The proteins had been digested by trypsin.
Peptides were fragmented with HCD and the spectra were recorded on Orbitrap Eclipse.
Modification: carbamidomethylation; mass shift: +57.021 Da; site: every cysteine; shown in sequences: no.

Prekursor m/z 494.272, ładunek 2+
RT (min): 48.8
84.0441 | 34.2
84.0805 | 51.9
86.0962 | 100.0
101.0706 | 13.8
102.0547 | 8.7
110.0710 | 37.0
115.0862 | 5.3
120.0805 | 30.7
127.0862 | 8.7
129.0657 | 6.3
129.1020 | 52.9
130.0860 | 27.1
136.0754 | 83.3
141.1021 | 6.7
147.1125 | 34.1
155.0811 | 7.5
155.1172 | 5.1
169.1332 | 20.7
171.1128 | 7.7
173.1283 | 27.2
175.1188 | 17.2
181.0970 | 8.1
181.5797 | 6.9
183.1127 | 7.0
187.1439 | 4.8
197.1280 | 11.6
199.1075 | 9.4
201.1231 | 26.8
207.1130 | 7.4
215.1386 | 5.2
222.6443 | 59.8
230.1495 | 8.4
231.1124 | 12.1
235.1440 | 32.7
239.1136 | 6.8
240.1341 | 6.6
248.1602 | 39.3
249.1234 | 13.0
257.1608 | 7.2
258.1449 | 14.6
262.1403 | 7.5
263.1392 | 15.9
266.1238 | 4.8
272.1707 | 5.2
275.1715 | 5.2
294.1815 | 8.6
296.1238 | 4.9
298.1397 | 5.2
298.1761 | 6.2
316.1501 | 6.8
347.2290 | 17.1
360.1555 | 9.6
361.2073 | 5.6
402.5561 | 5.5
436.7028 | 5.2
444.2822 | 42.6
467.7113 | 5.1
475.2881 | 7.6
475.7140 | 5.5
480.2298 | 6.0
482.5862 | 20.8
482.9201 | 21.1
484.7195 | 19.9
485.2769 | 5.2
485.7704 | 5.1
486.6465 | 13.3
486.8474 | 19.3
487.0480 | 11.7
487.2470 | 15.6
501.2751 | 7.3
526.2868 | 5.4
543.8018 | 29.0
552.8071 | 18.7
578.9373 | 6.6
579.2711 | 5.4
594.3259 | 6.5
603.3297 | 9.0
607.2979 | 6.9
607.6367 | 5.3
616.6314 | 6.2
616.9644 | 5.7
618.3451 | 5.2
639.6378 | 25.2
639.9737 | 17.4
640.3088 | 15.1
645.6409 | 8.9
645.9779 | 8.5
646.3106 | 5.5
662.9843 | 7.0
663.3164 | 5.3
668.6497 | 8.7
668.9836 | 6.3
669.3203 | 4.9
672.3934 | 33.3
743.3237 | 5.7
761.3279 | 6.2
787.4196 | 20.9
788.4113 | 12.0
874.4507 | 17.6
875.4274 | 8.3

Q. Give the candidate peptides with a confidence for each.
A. LSDPTLVDK
Match probability: 99%

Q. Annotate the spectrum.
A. 84.0805 (imm(K-NH3)), 86.0962 (imm(L/I)), 129.1020 (y1-H2O), 130.0860 (y1-NH3), 147.1125 (y1), 173.1283 (a2), 183.1127 (b2-H2O), 201.1231 (b2), 262.1403 (y2), 298.1397 (b3-H2O), 316.1501 (b3), 361.2073 (y3), 526.2868 (int(PTLVD)), 672.3934 (y6), 787.4196 (y7), 874.4507 (y8)

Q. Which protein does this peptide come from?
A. Collagen alpha-1(XXVIII) chain (COL28A1, Q2UY09), residues 214 to 222.

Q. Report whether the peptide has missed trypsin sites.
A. Zero.

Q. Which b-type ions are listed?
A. b2 and b3.